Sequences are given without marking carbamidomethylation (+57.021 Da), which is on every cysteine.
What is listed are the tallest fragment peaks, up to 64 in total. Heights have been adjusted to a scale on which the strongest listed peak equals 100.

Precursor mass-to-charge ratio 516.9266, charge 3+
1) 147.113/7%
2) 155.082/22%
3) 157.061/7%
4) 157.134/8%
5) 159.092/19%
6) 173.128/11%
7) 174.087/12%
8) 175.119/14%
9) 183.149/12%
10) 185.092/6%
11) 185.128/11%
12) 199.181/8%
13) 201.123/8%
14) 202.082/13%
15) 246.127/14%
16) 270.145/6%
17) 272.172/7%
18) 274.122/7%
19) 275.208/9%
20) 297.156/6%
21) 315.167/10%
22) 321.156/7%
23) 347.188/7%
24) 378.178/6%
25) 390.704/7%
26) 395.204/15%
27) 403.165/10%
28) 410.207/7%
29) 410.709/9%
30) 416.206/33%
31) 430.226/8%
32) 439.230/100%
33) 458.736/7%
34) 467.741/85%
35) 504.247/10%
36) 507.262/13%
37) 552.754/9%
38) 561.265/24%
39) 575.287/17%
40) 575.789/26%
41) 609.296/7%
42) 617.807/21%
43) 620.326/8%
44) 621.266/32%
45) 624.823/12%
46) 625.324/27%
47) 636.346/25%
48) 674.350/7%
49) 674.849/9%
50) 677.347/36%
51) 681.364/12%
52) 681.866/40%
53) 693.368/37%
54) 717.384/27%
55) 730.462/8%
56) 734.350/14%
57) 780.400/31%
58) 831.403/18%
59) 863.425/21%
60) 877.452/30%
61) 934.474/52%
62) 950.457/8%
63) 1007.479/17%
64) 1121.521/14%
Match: NSLLNGSWGSEEKK [secure]
Calculated monoisotopic mass: 1547.7580 Da; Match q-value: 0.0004; Observed mass: 1547.758 Da
Fragment ions:
ion	m/z
y1 +K	147.113
y2 +K	275.208
y5 +SEE	620.326
y6 +G	677.347
y7 +W	863.425
y8 +S	950.457
y9 +G	1007.479
y9 2+	504.247
y10 +N	1121.521
y10 2+	561.265
y11 2+ +L	617.807
y12 2+ +L	674.350
b2 +NS	202.082
b3 +L	315.167
y10-NH3 2+	552.754
y11-NH3 2+	609.296
b3-H2O	297.156
a2	174.087
imm(W)	159.092
y12 2+ iso1	674.849

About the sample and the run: The sample was taken from Homo sapiens. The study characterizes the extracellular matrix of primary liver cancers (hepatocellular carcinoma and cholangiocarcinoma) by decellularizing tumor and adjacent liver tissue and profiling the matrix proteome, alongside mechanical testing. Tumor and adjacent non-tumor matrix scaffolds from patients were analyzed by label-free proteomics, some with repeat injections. Digested with trypsin. Note that the data were acquired on Orbitrap Fusion Lumos with HCD fragmentation.